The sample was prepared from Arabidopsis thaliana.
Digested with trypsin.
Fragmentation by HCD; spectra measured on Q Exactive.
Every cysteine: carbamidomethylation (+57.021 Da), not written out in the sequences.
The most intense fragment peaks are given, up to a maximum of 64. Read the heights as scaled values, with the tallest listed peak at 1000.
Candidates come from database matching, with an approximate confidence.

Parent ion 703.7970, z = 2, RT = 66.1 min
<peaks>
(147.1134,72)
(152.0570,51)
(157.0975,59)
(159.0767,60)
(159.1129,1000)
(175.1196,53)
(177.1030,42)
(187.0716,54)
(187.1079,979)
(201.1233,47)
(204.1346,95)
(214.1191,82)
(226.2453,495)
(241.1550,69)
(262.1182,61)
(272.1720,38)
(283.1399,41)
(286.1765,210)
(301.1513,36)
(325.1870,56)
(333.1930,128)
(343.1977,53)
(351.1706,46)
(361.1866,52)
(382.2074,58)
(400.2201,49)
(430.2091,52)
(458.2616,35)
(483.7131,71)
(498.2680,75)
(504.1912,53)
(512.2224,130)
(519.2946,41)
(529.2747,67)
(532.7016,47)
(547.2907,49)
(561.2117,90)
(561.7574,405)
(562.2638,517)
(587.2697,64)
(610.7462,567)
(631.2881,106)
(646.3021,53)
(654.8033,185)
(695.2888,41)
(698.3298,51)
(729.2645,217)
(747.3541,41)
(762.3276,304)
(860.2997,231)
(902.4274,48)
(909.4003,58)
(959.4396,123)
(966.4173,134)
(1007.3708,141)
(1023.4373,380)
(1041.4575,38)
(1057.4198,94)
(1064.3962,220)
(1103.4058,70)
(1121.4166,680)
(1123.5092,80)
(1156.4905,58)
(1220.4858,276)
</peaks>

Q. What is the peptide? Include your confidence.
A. SVVGGFMS[Phospho]PNM[Oxidation]GK (prob. 99%)

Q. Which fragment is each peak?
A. y1 (147.1134); int(VG) (157.0975); a2 (159.1129); b2 (187.1079); y2 (204.1346); int(VGG) (214.1191); int(GGF) (262.1182); b3 (286.1765); b4-H2O (325.1870); b4 (343.1977); y3 (351.1706); int(VGGF) (361.1866); b5-H2O (382.2074); b5 (400.2201); y9-H3PO4++ (483.7131); y5-CH4SO (498.2680); y8++ (504.1912); y10-H3PO4++ (512.2224); a6 (519.2946); b6-H2O (529.2747); y9++ (532.7016); b6 (547.2907); y10++ (561.2117); y11-H3PO4++ (561.7574); y5 (562.2638); y11++ (610.7462); y6-H3PO4 (631.2881); parent-H3PO4++ (654.8033); parent-NH3++ (695.2888); y6 (729.2645); b8-H3PO4 (747.3541); y7-H3PO4 (762.3276); y7 (860.2997); y8-H3PO4 (909.4003); y9-H3PO4 (966.4173); y8 (1007.3708); y10-H3PO4 (1023.4373); y10-CH4SO (1057.4198); y9 (1064.3962); y10-H2O (1103.4058); y10 (1121.4166); y11-CH4SO (1156.4905); y11 (1220.4858)

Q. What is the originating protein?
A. Probable protein S-acyltransferase 6 (PAT06, Q9FLM3), residues 318 to 330 (other genes whose proteins hold it: 3).

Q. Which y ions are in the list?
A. y1, y2, y3, y5, y6, y7, y8, y9, y10 and y11.

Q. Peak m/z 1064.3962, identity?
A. m/z: 1064.3962 | Ion: y9 | Description: the last 9 residues (GFMSPNMGK), charge 1+

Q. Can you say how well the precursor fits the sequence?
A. A theoretical m/z of 703.7958 puts the error at +1.7 ppm.